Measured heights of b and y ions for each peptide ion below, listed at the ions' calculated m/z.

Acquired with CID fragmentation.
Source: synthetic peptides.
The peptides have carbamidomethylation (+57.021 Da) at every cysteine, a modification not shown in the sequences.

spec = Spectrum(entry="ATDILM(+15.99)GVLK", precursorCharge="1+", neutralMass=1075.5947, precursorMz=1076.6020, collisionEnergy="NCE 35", peak_mz=[359.265, 401.203, 416.287, 514.287, 563.322, 661.323, 676.406, 718.344, 789.490, 817.412, 904.517, 930.496], int=[5, 8, 26, 16, 24, 9, 19, 17, 100, 82, 12, 35], label=["y3", "b4", "y4", "b5", "y5", "b6", "y6", "b7", "y7", "b8", "y8", "b9"])

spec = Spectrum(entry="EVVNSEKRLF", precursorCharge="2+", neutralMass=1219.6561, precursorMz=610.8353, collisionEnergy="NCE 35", peak_mz=[229.118, 279.170, 328.187, 390.224, 435.271, 442.230, 447.246, 471.754, 496.780, 528.296, 529.262, 546.314, 563.366, 658.304, 692.409, 779.441, 893.484, 942.500, 992.552, 1055.584], int=[11, 4, 4, 4, 23, 4, 30, 13, 100, 38, 15, 30, 43, 4, 17, 30, 43, 4, 19, 4], label=["b2", "y2", "b3", "y6++", "y3", "b4", "y7++", "b8++", "y8++", "b9++", "b5", "y9++", "y4", "b6", "y5", "y6", "y7", "b8", "y8", "b9"])

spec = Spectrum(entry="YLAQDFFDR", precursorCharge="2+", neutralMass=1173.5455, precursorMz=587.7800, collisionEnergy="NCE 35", peak_mz=[175.119, 277.155, 290.146, 292.645, 348.192, 414.188, 437.214, 449.706, 476.250, 506.248, 699.310, 738.346, 827.368, 898.405, 1000.441, 1011.489], int=[2, 34, 3, 3, 11, 4, 10, 10, 8, 10, 29, 3, 28, 100, 2, 3], label=["y1", "b2", "y2", "y4++", "b3", "y6++", "y3", "y7++", "b4", "y8++", "y5", "b6", "y6", "y7", "b8", "y8"])

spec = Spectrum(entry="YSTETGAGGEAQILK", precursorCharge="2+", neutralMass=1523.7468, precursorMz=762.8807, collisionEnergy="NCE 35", peak_mz=[251.103, 260.197, 373.281, 481.193, 501.340, 522.788, 572.377, 582.241, 587.309, 637.833, 639.262, 681.349, 701.419, 710.299, 815.462, 824.342, 886.499, 943.521, 953.385, 1024.422, 1044.568, 1152.480, 1173.611, 1265.564, 1274.659, 1361.691, 1378.649], int=[2, 6, 9, 8, 11, 5, 22, 7, 2, 23, 5, 4, 9, 16, 100, 2, 29, 84, 6, 7, 65, 10, 13, 13, 6, 5, 19], label=["b2", "y2", "y3", "b4", "y4", "y11++", "y5", "b5", "y12++", "y13++", "b6", "y14++", "y6", "b7", "y8", "b9", "y9", "y10", "b10", "b11", "y11", "b12", "y12", "b13", "y13", "y14", "b14"])

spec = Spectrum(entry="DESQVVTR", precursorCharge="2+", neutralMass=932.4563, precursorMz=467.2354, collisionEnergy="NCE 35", peak_mz=[175.119, 245.077, 276.167, 301.685, 332.109, 345.201, 375.235, 409.722, 460.167, 474.303, 559.236, 602.362, 658.304, 689.394, 759.352], int=[9, 56, 44, 3, 15, 21, 79, 6, 9, 44, 44, 29, 24, 100, 15], label=["y1", "b2", "y2", "y5++", "b3", "y6++", "y3", "y7++", "b4", "y4", "b5", "y5", "b6", "y6", "b7"])

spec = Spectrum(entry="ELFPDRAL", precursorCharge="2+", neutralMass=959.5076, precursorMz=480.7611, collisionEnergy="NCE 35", peak_mz=[203.139, 243.134, 286.164, 359.698, 390.202, 415.214, 416.240, 474.267, 571.320, 602.282, 718.388, 758.383, 829.420], int=[2, 11, 40, 33, 14, 7, 4, 7, 100, 1, 19, 1, 3], label=["y2", "b2", "y5++", "y6++", "b3", "b7++", "y7++", "y4", "y5", "b5", "y6", "b6", "b7"])

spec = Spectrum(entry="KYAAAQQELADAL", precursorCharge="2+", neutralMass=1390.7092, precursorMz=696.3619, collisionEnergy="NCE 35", peak_mz=[203.139, 317.171, 363.203, 381.201, 389.203, 434.240, 445.722, 502.287, 505.277, 537.783, 595.296, 630.815, 631.330, 633.336, 759.388, 761.394, 887.447, 890.437, 958.484, 1003.521, 1029.521, 1074.558, 1189.585], int=[4, 2, 4, 2, 5, 33, 2, 6, 30, 9, 100, 8, 17, 38, 20, 22, 14, 14, 12, 26, 3, 2, 61], label=["y2", "b6++", "b3", "b7++", "y4", "b4", "b8++", "y5", "b5", "b10++", "b11++", "b12++", "y6", "b6", "y7", "b7", "y8", "b8", "y9", "b9", "y10", "b10", "b11"])

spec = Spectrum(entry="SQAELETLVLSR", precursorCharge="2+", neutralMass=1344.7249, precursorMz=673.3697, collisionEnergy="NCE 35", peak_mz=[216.098, 262.151, 287.135, 375.235, 416.178, 465.785, 474.303, 529.262, 530.306, 565.824, 587.388, 629.854, 658.304, 688.435, 759.352, 817.478, 872.436, 930.562, 971.504, 1059.604, 1084.589, 1130.642, 1171.620], int=[17, 31, 14, 66, 18, 1, 84, 24, 5, 4, 33, 7, 25, 60, 16, 87, 38, 62, 48, 42, 36, 100, 11], label=["b2", "y2", "b3", "y3", "b4", "y8++", "y4", "b5", "y9++", "y10++", "y5", "y11++", "b6", "y6", "b7", "y7", "b8", "y8", "b9", "y9", "b10", "y10", "b11"])